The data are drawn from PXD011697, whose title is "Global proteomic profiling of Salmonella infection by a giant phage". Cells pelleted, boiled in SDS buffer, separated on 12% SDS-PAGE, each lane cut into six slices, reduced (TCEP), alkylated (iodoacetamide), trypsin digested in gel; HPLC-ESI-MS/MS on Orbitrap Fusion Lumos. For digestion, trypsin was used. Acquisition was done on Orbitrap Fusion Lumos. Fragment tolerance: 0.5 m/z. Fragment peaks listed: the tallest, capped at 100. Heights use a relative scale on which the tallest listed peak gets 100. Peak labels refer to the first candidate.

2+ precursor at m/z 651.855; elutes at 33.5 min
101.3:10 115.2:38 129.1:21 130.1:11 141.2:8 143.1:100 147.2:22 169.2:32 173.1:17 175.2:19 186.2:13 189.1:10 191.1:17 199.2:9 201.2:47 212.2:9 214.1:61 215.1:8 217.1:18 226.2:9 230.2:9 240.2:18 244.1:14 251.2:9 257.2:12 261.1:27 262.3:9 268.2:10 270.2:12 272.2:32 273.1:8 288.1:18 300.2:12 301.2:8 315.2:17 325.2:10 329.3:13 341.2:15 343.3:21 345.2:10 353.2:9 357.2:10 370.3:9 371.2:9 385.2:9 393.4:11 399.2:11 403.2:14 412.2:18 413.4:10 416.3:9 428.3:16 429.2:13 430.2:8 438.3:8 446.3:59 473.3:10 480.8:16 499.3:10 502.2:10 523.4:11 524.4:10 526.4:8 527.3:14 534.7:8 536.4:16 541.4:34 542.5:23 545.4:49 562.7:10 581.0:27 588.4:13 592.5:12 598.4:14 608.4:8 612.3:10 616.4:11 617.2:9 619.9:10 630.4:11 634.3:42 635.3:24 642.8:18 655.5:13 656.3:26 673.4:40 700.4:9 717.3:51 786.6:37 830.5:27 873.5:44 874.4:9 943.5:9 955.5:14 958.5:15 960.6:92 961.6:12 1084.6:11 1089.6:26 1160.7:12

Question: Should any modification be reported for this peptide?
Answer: Yes. Modification(s): carbamidomethylation on K10.

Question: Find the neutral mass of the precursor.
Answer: 1301.695 Da; that is (m/z − 1.00728) times 2.

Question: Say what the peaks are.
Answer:
* 115.2 = a2
* 129.1 = y1-H2O
* 143.1 = b2
* 147.2 = y1
* 186.2 = a3
* 214.1 = b3
* 261.1 = y2
* 315.2 = a4
* 325.2 = b4-H2O
* 343.3 = b4
* 412.2 = b5-H2O
* 430.2 = b5
* 446.3 = y3
* 480.8 = y8++
* 545.4 = y4
* 581.0 = y10++
* 612.3 = b7-H2O
* 616.4 = y11++
* 630.4 = b7
* 642.8 = precursor-H2O++
* 655.5 = y5-H2O
* 673.4 = y5
* 786.6 = y6
* 873.5 = y7
* 874.4 = y7 13C
* 943.5 = y8-NH3
* 960.6 = y8
* 961.6 = y8 13C
* 1089.6 = y9
* 1160.7 = y10

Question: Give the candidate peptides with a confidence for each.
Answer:
1) AAAESSIQVK[Carbamidomethyl]NK: probable

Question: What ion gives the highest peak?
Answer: m/z 143.1 is b2: the first 2 residues (AA), charge 1+.

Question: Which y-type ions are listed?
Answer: y1, y2, y3, y4, y5, y6, y7, y8, y9, y10 and y11.

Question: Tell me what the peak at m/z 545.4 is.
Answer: m/z 545.4 is labelled y4, which refers to the last 4 residues (VKNK), charge 1+.